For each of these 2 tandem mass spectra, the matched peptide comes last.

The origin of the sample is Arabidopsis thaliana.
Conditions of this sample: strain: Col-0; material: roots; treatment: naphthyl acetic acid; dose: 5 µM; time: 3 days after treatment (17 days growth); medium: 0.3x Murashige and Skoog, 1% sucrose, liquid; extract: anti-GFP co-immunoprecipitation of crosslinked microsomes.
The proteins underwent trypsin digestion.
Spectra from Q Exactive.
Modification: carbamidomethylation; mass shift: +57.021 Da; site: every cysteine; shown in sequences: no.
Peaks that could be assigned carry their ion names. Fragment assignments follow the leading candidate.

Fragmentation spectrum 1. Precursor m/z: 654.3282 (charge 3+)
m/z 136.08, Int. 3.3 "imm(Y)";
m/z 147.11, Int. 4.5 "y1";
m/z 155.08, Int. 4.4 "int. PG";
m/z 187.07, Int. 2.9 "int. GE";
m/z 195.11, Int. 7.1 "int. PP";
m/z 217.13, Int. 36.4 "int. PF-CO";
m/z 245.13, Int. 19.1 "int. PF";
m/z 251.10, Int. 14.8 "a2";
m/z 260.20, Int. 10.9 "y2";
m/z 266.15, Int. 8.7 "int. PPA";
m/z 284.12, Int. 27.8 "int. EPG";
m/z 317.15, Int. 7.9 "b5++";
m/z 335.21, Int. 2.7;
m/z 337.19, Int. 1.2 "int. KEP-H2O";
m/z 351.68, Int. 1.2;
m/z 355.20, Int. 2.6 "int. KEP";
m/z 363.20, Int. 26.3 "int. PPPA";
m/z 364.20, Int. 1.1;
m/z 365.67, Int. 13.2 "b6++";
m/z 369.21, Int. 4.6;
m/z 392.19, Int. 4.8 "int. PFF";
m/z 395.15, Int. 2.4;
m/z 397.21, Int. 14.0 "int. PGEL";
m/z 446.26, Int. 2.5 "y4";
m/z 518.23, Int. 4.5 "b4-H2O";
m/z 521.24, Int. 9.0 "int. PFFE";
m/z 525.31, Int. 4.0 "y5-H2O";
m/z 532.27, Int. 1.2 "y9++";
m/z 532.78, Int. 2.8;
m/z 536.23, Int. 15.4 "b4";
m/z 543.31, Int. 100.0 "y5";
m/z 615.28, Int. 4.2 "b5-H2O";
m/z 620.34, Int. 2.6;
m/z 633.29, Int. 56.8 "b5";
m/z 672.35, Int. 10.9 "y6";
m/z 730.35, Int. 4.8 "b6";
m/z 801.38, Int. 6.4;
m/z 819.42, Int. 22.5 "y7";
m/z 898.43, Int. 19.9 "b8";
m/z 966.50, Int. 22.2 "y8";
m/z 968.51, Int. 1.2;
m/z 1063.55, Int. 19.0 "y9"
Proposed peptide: DYKEPPPAPFFEPGELK (99%)

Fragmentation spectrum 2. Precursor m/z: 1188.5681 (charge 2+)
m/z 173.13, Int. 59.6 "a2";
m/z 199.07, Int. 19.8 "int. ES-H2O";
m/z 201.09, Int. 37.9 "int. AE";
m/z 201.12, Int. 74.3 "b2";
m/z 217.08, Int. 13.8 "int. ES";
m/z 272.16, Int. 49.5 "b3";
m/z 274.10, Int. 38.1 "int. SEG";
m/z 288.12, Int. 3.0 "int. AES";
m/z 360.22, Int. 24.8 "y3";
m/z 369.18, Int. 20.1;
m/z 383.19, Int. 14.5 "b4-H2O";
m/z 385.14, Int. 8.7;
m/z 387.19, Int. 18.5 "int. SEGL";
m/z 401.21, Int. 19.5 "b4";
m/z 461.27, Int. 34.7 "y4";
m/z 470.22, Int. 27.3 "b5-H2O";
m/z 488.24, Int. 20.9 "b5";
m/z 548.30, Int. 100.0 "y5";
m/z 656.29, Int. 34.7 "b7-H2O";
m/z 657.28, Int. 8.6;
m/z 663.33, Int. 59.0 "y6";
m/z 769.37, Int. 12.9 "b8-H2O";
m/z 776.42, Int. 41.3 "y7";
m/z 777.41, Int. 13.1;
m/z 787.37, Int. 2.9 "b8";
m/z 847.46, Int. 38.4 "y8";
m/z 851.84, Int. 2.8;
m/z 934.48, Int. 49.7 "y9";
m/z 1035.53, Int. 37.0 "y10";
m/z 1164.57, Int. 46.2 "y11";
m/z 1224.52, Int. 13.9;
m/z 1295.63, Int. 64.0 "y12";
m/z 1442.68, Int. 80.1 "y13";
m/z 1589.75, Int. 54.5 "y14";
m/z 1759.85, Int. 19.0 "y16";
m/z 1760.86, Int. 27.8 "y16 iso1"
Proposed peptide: SLAESEGLFFMETSALDSTNVK (99%)